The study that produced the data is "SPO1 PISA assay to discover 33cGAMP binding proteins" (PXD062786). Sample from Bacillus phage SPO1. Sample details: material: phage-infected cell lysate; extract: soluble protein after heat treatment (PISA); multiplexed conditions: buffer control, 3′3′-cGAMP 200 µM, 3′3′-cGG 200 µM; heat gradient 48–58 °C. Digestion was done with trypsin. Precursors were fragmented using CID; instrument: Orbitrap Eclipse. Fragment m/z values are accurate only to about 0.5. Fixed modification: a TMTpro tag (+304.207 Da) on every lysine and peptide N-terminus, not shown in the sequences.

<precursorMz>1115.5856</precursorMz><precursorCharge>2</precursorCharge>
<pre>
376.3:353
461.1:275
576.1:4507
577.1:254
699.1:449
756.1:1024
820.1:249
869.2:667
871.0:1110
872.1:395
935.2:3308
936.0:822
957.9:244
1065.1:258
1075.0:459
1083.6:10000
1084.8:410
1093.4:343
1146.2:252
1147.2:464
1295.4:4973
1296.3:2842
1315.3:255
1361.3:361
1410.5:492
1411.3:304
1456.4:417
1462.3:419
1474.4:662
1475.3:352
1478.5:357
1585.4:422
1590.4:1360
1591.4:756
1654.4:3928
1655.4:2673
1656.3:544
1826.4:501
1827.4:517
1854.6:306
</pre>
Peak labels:
461.1	b2
576.1	b3
577.1	b3 isotope
699.1	y6
756.1	y7
820.1	b5
869.2	y8
935.2	b6
936.0	b6 isotope
1083.6	y10
1084.8	y10 isotope
1147.2	b8
1295.4	y12
1296.3	y12 isotope
1361.3	b10
1410.5	y13
1411.3	y13 isotope
1456.4	b11-H2O
1474.4	b11
1475.3	b11 isotope
1654.4	y15
1655.4	y15 isotope
1854.6	b15
Call: VGDPM[Oxidation]DPDTIIGPLINSR
Confidence: 99%
Other possibilities: -
Molecular formula: C90[13C]7H161N23[15N]2O32S; Monoisotopic mass: 2229.1636 Da; Mass error: -3.1 ppm; Backbone bonds with an ion: 9 of 17